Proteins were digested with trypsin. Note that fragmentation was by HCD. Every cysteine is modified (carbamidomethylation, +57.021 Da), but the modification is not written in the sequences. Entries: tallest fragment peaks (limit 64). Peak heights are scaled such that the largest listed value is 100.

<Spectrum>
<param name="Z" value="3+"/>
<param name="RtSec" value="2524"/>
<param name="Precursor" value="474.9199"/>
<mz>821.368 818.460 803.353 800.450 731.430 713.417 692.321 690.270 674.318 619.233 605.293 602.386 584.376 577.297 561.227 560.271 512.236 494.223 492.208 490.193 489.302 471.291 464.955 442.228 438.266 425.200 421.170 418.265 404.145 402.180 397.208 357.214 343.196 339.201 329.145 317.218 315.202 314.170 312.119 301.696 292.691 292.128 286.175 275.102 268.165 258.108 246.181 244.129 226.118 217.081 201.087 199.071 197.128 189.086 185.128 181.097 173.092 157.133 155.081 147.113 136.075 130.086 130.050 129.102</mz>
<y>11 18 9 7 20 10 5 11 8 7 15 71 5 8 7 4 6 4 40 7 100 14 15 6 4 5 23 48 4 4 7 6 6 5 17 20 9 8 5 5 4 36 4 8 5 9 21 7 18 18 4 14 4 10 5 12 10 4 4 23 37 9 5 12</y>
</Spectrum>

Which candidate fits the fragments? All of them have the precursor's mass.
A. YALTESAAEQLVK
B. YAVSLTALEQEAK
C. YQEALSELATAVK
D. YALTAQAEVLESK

C
Tally of matched b and y ions: 2 for A, 1 for B, 15 for C and 1 for D.

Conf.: near certain, 99%
Marked peaks:
- 147.11: y1+
- 246.18: y2+
- 317.22: y3+
- 418.27: y4+
- 489.30: y5+
- 602.39: y6+
- 301.70: y6++
- 731.43: y7+
- 818.46: y8+
- 292.13: b2+
- 421.17: b3+
- 492.21: b4+
- 605.29: b5+
- 692.32: b6+
- 821.37: b7+
- 129.10: y1-H2O+
- 130.09: y1-NH3+
- 471.29: y5-H2O+
- 584.38: y6-H2O+
- 292.69: y6-H2O++
- 713.42: y7-H2O+
- 357.21: y7-H2O++
- 800.45: y8-H2O+
- 275.10: b2-NH3+
- 404.15: b3-NH3+
- 674.32: b6-H2O+
- 803.35: b7-H2O+
- 577.30: a5+
- 155.08: internal-AT-H2O
- 157.13: internal-AL-CO
- 173.09: internal-AT
- 185.13: internal-AL
- 189.09: internal-SE-CO
- 199.07: internal-SE-H2O
- 201.09: internal-EA
- 217.08: internal-SE
- 226.12: internal-ATA-H2O
- 244.13: internal-ATA
- 258.11: internal-QE
- 268.17: internal-LAT-H2O
- 286.18: internal-LAT
- 314.17: internal-EAL
- 329.15: internal-QEA
- 343.20: internal-ATAV
- 442.23: internal-QEAL
- 136.08: imm Y